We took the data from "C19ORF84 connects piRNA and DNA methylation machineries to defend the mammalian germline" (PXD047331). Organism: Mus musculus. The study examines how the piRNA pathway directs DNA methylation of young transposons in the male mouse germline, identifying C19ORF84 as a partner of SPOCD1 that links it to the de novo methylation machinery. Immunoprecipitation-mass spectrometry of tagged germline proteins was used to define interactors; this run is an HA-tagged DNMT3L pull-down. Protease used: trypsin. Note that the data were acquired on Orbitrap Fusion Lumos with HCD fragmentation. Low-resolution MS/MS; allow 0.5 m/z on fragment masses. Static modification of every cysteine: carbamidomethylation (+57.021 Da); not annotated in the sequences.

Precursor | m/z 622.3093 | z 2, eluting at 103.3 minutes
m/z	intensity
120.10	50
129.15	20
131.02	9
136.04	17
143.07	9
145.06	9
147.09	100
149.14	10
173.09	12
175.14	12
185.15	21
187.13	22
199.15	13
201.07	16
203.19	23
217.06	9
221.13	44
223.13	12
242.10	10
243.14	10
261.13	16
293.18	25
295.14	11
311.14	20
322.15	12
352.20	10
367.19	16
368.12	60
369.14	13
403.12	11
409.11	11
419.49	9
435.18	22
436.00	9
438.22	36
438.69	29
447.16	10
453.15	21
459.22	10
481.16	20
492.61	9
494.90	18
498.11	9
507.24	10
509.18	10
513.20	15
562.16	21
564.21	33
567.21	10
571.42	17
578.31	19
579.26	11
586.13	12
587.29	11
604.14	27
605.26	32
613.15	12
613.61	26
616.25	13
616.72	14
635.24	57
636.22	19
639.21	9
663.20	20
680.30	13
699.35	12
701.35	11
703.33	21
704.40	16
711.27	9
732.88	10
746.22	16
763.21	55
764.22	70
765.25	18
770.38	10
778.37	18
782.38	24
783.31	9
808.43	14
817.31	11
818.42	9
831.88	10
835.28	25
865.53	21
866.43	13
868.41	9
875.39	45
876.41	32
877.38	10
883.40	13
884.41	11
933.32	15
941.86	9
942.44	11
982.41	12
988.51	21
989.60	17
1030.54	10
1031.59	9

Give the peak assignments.
368.12 [b5]; 635.24 [y5]; 763.21 [y6]; 564.21 [y4]; 876.41 [y7]; 435.18 [y3]; 311.14 [b4]; 481.16 [b6]; 636.22 [y5 iso1]; 680.30 [b8]; 369.14 [b5 iso1]; 613.15 [prec-H2O++]; 175.14 [y1]; 322.15 [y2]; 877.38 [y7 iso1]

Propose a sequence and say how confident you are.
[Gln->pyro-Glu]-QAAGGLQAELM[Oxidation]R
Match probability: 99%
Could also be: n/a

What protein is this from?
Nuclear mitotic apparatus protein 1 (Numa1, E9Q7G0), residues 1386 to 1397.

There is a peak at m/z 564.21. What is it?
Ion y4 is the peak at m/z 564.21: the last 4 residues (ELMR), charge 1+.

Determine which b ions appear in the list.
b4, b5, b6 and b8.